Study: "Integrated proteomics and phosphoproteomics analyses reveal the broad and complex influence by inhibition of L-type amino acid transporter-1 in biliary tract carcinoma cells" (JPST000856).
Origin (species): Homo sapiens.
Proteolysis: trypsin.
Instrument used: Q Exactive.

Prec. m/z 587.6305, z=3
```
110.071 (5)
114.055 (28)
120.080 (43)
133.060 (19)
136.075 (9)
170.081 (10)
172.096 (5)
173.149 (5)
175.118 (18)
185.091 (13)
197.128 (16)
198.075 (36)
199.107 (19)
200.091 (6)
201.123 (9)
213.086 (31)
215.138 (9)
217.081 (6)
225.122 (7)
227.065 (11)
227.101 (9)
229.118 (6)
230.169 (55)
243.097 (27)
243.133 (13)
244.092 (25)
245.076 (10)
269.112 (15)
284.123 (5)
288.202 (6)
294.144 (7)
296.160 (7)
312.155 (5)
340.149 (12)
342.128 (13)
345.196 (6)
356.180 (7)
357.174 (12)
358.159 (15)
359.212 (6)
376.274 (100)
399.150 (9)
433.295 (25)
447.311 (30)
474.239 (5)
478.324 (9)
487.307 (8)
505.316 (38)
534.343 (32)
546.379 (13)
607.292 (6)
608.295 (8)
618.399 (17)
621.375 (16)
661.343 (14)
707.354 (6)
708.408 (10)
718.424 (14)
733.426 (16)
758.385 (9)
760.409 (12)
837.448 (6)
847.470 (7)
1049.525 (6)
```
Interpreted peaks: y1 +K[TMT6plex] = 376.274, y2 +A = 447.311, y3 +S = 534.343, y4 +S = 621.375, y5 +S = 708.408, y6 +E = 837.448, y8 +PD = 1049.525, b1 +[Acetyl]-A = 114.055, b2 +E = 243.097, b3 +L = 356.180, ELD-H2O internal = 340.149, PDE internal = 342.128, LDQ internal = 357.174, ELD internal = 358.159, tag ion = 230.169
Proposed sequence: [Acetyl]-AELDQLPDESSSAK[TMT6plex]
Chance of being right: 0.99
Modified residues: acetylation on the N-terminus and a TMT 6/10/11-plex tag on K14; Monoisotopic mass: 1759.8679 Da; Bond coverage: 10 of 13; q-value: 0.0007; From protein: Protein lin-9 homolog (LIN9, Q5TKA1); Residues: 2-15